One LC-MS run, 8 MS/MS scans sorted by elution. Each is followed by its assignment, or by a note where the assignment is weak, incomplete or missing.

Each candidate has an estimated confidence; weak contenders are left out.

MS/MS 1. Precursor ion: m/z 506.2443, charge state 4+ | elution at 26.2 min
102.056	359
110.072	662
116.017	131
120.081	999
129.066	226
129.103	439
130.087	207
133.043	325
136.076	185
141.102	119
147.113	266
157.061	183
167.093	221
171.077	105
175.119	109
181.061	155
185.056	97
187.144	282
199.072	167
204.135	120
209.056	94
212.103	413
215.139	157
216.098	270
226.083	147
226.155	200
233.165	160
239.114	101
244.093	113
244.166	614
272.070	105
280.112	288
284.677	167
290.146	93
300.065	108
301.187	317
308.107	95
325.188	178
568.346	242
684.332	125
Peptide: NEC(cam)FLTHKDDH(cam)PNLPK
How sure: outside chance
Other candidates: NEC(cam)FLTH(cam)KDDHPNLPK (outside chance); NEC(cam)FLTHK(cam)DDHPNLPK (outside chance)
The doubt is over which residue is modified.
What each peak is, assuming the first: {"147.113": "y1 +K", "244.166": "y2 +P", "568.346": "y5 +PNL", "284.677": "y5^2", "244.093": "b2 +NE", "129.103": "y1-H2O", "130.087": "y1-NH3", "226.155": "y2-H2O", "226.083": "b2-H2O", "216.098": "a2", "325.188": "int(PNL)", "102.056": "imm(E)", "110.072": "imm(H)", "120.081": "imm(F)", "133.043": "imm(C(cam))"}

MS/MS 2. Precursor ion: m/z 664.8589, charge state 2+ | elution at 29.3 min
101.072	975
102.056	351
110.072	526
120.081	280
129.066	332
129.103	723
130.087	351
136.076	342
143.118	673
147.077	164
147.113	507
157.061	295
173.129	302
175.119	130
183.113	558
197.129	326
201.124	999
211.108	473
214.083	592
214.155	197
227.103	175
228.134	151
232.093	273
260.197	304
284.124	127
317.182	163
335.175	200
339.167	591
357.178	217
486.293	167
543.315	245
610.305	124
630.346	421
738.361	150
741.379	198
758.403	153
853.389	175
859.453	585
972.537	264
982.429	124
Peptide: EVQLTQSGPELK
How sure: favoured
What each peak is: {"147.113": "y1 +K", "260.197": "y2 +L", "486.293": "y4 +PE", "543.315": "y5 +G", "630.346": "y6 +S", "758.403": "y7 +Q", "859.453": "y8 +T", "972.537": "y9 +L", "357.178": "b3 +EVQ", "129.103": "y1-H2O", "130.087": "y1-NH3", "741.379": "y7-NH3", "211.108": "b2-H2O", "339.167": "b3-H2O", "102.056": "a1", "201.124": "a2", "227.103": "int(PE)", "228.134": "int(VQ)", "284.124": "int(GPE)", "101.072": "imm(Q)"}

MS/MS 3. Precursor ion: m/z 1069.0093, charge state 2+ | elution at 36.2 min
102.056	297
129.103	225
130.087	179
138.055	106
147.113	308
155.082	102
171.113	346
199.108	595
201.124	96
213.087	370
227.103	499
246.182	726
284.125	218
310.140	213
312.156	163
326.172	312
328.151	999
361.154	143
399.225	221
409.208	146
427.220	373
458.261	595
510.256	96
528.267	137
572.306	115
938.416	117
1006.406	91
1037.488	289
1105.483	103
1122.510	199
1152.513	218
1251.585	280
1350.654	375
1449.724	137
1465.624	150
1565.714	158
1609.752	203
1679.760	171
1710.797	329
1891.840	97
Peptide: TPEVTC(cam)VVVDVSQENPDVK with a sodium ion in place of a proton (+21.982 Da); the site is not settled
How sure: probable
What each peak is: {"147.113": "y1 +K", "246.182": "y2 +V", "458.261": "y4 +PD", "572.306": "y5 +N", "1152.513": "y10", "1251.585": "y11 +V", "1350.654": "y12 +V", "1449.724": "y13 +V", "1609.752": "y14 +C(cam)", "1710.797": "y15 +T", "199.108": "b2 +TP", "328.151": "b3 +E", "427.220": "b4 +V", "528.267": "b5 +T", "1122.510": "b10", "1565.714": "b14", "1679.760": "b15 +N", "1891.840": "b17 +PD", "129.103": "y1-H2O", "130.087": "y1-NH3", "310.140": "b3-H2O", "409.208": "b4-H2O", "510.256": "b5-H2O", "171.113": "a2", "399.225": "a4", "201.124": "int(VT)", "213.087": "int(PD)", "227.103": "int(PE)", "312.156": "int(PDV)", "326.172": "int(PEV)", "361.154": "int(VTC(cam))", "102.056": "imm(E)"}

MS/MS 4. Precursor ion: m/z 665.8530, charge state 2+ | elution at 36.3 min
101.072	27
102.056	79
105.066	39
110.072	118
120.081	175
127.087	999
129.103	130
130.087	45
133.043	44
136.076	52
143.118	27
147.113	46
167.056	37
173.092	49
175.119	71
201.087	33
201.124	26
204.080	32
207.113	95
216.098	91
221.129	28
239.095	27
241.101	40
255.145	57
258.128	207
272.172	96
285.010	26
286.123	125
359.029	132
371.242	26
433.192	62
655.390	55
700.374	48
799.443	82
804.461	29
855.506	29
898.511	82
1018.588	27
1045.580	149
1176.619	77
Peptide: (cam)-PMFVVNTNVPR
How sure: probable
PTMs: carbamidomethylation on the N-terminus
Elemental formula: C59H95N17O16S
Share of listed intensity explained: 65%
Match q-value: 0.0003
What each peak is: {"175.119": "y1 +R", "272.172": "y2 +P", "371.242": "y3 +V", "700.374": "y6 +NTN", "799.443": "y7 +V", "898.511": "y8 +V", "1045.580": "y9 +F", "1176.619": "y10 +M", "286.123": "b2 +(cam)-PM", "433.192": "b3 +F", "255.145": "y2-NH3", "127.087": "a1", "258.128": "a2", "216.098": "int(NT)", "120.081": "imm(F)"}

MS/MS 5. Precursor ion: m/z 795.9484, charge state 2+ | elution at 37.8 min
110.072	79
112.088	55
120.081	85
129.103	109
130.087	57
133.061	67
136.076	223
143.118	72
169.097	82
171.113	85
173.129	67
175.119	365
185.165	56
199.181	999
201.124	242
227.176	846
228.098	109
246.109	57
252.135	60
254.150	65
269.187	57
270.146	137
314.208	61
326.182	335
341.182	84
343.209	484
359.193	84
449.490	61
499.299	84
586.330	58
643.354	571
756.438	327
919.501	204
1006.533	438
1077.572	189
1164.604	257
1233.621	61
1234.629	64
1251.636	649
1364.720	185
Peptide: LLISSASYLGSGVPAR
How sure: favoured
What each peak is: {"175.119": "y1 +R", "343.209": "y3 +PA", "499.299": "y5 +GV", "586.330": "y6 +S", "643.354": "y7 +G", "756.438": "y8 +L", "919.501": "y9 +Y", "1006.533": "y10 +S", "1077.572": "y11 +A", "1164.604": "y12 +S", "1251.636": "y13 +S", "1364.720": "y14 +I", "227.176": "b2 +LL", "326.182": "y3-NH3", "1233.621": "y13-H2O", "199.181": "a2", "143.118": "int(LG-CO)", "169.097": "int(PA)", "171.113": "int(LG)", "173.129": "int(IS-CO)", "201.124": "int(IS)", "228.098": "int(SSA-H2O)", "246.109": "int(SSA)", "254.150": "int(GVP)", "314.208": "int(LIS)", "341.182": "int(SGVP)", "359.193": "int(ISSA)", "112.088": "imm(R-NH3)", "136.076": "imm(Y)", "1234.629": "y13-H2O+i"}

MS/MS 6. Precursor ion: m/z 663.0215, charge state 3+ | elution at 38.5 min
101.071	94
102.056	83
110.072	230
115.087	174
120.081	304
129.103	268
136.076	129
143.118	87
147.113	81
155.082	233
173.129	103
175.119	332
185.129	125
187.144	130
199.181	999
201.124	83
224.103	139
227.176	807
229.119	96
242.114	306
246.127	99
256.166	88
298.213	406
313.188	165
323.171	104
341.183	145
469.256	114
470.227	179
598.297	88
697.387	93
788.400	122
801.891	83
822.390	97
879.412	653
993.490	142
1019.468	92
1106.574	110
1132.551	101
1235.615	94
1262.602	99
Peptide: LLAAPGSVELRGSHEFFR as its M+1 isotope
How sure: favoured
What each peak is: {"175.119": "y1 +R", "469.256": "y3 +FF", "598.297": "y4 +E", "822.390": "y6 +SH", "879.412": "y7 +G", "227.176": "b2 +LL", "298.213": "b3 +A", "199.181": "a2", "155.082": "int(PG)", "185.129": "int(LA)", "201.124": "int(VE-CO)", "224.103": "int(PGS-H2O)", "229.119": "int(VE)", "242.114": "int(PGS)", "256.166": "int(LAA)", "341.183": "int(PGSV)", "470.227": "int(PGSVE)", "102.056": "imm(E)", "110.072": "imm(H)", "120.081": "imm(F)"}

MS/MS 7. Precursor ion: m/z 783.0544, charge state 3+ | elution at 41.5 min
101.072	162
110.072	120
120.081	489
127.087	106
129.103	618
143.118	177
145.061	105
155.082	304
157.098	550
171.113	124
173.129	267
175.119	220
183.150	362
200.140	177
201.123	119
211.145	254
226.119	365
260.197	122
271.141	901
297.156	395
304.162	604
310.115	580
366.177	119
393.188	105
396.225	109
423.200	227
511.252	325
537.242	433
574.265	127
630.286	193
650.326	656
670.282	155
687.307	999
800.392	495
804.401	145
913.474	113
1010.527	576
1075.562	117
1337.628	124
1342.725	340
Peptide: (cam)-DHINLPGFSGQNPLIGPNDER
How sure: uncertain
Other candidates: DH(cam)INLPGFSGQNPLIGPNDER (outside chance)
The doubt is over which residue is modified.
What each peak is, assuming the first: {"175.119": "y1 +R", "304.162": "y2 +E", "630.286": "y5 +PND", "687.307": "y6 +G", "800.392": "y7 +I", "913.474": "y8 +L", "1010.527": "y9 +P", "310.115": "b2 +(cam)-DH", "423.200": "b3 +I", "537.242": "b4 +N", "650.326": "b5 +L", "804.401": "b7 +PG", "1337.628": "b12", "670.282": "y6-NH3", "145.061": "a1", "127.087": "int(PG-CO)", "143.118": "int(IG-CO)", "155.082": "int(PG)", "171.113": "int(IG)", "183.150": "int(LP-CO)", "211.145": "int(LP)", "574.265": "int(PGFSGQ)", "101.072": "imm(Q)", "110.072": "imm(H)", "120.081": "imm(F)"}

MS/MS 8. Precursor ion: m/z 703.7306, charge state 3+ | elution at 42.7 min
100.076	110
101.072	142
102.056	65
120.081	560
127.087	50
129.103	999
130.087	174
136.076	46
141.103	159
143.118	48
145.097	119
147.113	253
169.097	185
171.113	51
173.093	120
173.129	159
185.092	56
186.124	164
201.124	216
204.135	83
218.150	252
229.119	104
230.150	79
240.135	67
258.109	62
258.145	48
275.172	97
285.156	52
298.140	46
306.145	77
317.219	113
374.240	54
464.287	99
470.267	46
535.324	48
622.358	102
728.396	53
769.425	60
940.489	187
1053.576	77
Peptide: ATK(cam)EQLKTVLGNFSAFVAK
How sure: outside chance
Other candidates: (cam)-ATKEQLKTVLGNFSAFVAK (outside chance); ATKE(cam)QLKTVLGNFSAFVAK (outside chance)
The doubt is over which residue is modified.
What each peak is, assuming the first: {"147.113": "y1 +K", "218.150": "y2 +A", "317.219": "y3 +V", "464.287": "y4 +F", "535.324": "y5 +A", "622.358": "y6 +S", "769.425": "y7 +F", "940.489": "y9 +GN", "1053.576": "y10 +L", "173.093": "b2 +AT", "728.396": "b6", "129.103": "y1-H2O", "130.087": "y1-NH3", "201.124": "y2-NH3", "470.267": "b8-H2O^2", "145.097": "a2", "143.118": "int(LG-CO)", "171.113": "int(LG)", "230.150": "int(KT)", "258.109": "int(EQ)", "285.156": "int(LGN)", "306.145": "int(FSA)", "101.072": "imm(Q)", "102.056": "imm(E)", "120.081": "imm(F)"}

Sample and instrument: The specimen is from Equus caballus. Sample details: material: synovial fluid; extract: native (no depletion). Enzyme: trypsin. Instrument = Q Exactive.